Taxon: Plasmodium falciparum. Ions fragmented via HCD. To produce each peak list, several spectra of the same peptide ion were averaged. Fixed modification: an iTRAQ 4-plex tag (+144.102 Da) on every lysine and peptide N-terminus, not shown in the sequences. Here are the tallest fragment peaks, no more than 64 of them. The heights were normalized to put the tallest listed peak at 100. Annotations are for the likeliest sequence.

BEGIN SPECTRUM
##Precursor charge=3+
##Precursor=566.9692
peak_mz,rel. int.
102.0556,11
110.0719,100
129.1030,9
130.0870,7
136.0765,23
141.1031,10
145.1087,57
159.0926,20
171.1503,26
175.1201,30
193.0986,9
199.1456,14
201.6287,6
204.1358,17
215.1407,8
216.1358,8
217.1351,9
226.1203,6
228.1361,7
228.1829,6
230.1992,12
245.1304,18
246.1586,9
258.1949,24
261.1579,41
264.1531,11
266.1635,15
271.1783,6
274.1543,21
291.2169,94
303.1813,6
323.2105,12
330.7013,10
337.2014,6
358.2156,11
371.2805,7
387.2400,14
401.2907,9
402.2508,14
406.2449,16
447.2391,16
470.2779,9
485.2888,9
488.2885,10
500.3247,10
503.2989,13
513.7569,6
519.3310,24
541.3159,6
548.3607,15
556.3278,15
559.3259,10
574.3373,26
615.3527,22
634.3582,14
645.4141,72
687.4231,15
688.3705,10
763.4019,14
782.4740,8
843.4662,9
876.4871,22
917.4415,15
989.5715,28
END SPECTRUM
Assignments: 102.06 -> imm. E, 110.07 -> imm. H, 145.11 -> tag ion, 175.12 -> y1, 246.16 -> a1, 271.18 -> y2-NH3, 274.15 -> b1, 323.21 -> y5 2+, 358.22 -> int. PFI, 387.24 -> b2, 401.29 -> y3, 470.28 -> b3-H2O, 488.29 -> b3, 541.32 -> b4-H2O, 548.36 -> y4, 559.33 -> b4, 645.41 -> y5, 688.37 -> b5, 782.47 -> y6, 917.44 -> b7
Candidate: EITAENDHPFIIR 0.99
PTMs: only the fixed ones | Molecular formula: C73[13C]3H119N20[15N]O23 | Calculated mass: 1697.8859 Da | Organism: Plasmodium falciparum | Order not fixed by the main ion series: N6-D7